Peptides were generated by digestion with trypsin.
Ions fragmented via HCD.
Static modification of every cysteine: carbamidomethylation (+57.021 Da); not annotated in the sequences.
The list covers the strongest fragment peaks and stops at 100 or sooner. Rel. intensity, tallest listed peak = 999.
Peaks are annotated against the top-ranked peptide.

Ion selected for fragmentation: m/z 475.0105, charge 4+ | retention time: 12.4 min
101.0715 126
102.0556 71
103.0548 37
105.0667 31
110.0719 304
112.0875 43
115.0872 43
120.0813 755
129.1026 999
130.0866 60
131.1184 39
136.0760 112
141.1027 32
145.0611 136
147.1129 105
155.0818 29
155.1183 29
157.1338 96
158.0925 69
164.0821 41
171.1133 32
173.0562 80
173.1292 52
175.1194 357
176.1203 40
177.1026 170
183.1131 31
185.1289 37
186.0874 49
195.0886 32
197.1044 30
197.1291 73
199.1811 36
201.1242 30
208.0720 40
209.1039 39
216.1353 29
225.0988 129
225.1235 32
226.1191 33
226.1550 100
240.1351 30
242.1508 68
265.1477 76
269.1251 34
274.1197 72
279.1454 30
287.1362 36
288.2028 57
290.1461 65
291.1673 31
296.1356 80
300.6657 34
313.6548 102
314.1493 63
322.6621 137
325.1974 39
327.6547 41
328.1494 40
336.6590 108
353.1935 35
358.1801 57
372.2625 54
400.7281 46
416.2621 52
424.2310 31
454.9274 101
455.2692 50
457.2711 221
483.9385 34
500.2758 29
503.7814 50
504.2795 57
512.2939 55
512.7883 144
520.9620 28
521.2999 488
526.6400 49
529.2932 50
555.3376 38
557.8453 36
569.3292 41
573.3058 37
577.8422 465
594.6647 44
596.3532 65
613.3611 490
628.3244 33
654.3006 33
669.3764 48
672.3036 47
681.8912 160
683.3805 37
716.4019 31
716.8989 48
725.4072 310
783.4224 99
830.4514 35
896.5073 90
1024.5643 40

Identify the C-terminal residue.
R, that is, arginine.

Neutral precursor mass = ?
Applying (m/z − 1.00728) × 4 yields 1896.013 Da.

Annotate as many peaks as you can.
- 175.1194: y1
- 288.2028: y2
- 416.2621: y3
- 400.7281: y6^2
- 457.2711: y7^2
- 521.2999: y8^2
- 577.8422: y9^2
- 613.3611: y10^2
- 681.8912: y11^2
- 454.9274: y11^3
- 725.4072: y12^2
- 483.9385: y12^3
- 526.6400: y13^3
- 594.6647: y15^3
- 173.0562: b2
- 336.6590: b6^2
- 158.0925: y1-17
- 555.3376: y4-17
- 669.3764: y5-17
- 783.4224: y6-17
- 896.5073: y7-17
- 1024.5643: y8-17
- 512.7883: y8-17^2
- 569.3292: y9-17^2
- 716.4019: y12-18^2
- 716.8989: y12-17^2
- 654.3006: b6-18
- 327.6547: b6-18^2
- 328.1494: b6-17^2
- 145.0611: a2
- 157.1338: internal AL-28
- 185.1289: internal AL
- 197.1044: internal SH-28
- 209.1039: internal HA
- 216.1353: internal KS
- 225.0988: internal SH
- 242.1508: internal LQ
- 296.1356: internal SHA
- 353.1935: internal KSH
- 424.2310: internal KSHA
- 512.2939: internal NRQI
- 101.0715: immonium Q
- 110.0719: immonium H
- 112.0875: immonium R-17
- 120.0813: immonium F
- 176.1203: y1 M+1

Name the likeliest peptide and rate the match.
N(deam)GFKSHALQLNNRQIR (0.99)

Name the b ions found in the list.
b2 and b6.

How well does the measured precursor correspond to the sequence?
Calculated m/z 475.0092 implies an error of +2.7 ppm.